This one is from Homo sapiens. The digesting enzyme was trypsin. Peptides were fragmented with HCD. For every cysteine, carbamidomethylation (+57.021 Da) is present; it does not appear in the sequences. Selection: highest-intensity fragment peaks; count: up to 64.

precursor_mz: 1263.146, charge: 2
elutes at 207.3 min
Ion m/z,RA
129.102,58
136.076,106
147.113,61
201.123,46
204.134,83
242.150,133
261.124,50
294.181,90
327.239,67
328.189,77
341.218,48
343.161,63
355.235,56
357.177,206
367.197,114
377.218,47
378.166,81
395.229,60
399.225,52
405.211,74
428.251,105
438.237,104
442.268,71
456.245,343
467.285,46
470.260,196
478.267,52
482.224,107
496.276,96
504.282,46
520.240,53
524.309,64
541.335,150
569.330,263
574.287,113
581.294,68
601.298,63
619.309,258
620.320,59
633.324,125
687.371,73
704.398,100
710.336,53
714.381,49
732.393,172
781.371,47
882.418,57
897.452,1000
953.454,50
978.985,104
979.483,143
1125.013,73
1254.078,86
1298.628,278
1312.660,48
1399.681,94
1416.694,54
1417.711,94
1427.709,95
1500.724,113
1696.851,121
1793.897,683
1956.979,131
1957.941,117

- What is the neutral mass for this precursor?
  Applying (m/z − 1.00728) × 2 yields 2524.277 Da.

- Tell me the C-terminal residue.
  Residue: lysine (K).

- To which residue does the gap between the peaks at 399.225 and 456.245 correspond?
  With a residue mass of 57.021, glycine (G) matches the gap of 57.020.

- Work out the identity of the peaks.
  y1 at 147.113, y2 at 204.134, y3 at 367.197, y4 at 482.224, y5 at 581.294, y6 at 710.336, y7 at 781.371, y8 at 882.418, y9 at 953.454, y12 at 1298.628, y13 at 1399.681, y14 at 1500.724, y16 at 1696.851, y17 at 1793.897, y17++ at 897.452, y18++ at 978.985, b3 at 328.189, b4 at 399.225, b5 at 456.245, b6 at 569.330, b7 at 732.393, y1-H2O at 129.102, b5-H2O at 438.237, b7-H2O at 714.381, a5 at 428.251, a6 at 541.335, a7 at 704.398, VT internal at 201.123, IAG internal at 242.150, YP internal at 261.124, PPV internal at 294.181, IAGI internal at 355.235, DIAG internal at 357.177, VDY internal at 378.166, PPVT internal at 395.229, AGIY internal at 405.211, PPVTT internal at 496.276, immonium Y at 136.076, y18++ isotope at 979.483

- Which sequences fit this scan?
  #1 VDIAGIYPPVTTPFTATAEVDYGK: 0.99